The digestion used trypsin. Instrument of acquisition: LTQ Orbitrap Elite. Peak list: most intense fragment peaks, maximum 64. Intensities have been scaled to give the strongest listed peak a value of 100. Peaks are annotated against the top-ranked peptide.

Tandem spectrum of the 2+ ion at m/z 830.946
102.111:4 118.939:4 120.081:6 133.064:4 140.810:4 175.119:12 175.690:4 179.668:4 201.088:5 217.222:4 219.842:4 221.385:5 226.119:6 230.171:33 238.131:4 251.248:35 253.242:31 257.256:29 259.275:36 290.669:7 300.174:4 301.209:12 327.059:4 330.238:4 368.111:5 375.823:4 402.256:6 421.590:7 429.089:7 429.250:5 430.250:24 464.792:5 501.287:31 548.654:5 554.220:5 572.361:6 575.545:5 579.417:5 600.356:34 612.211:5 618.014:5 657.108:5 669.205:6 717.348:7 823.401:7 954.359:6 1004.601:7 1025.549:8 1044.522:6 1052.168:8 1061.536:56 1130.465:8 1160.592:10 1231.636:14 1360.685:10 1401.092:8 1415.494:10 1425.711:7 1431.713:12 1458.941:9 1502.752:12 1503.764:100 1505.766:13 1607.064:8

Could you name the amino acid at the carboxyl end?
It is arginine (R).

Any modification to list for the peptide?
Yes, as follows: a TMT 6/10/11-plex tag on the N-terminus.

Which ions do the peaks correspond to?
mz,ion
175.119,y1+ +R
1061.536,y9+
1231.636,y11+ +AV
1360.685,y12+ +E
301.209,b1+ +[TMT6plex]-A
430.250,b2+ +E
501.287,b3+ +A
600.356,b4+ +V
1025.549,b8+
402.256,a2+
572.361,a4+
120.081,imm(F)
230.171,cleaved tag

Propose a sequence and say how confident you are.
[TMT6plex]-AEAVPQAEFNSLR
Match confidence: 0.99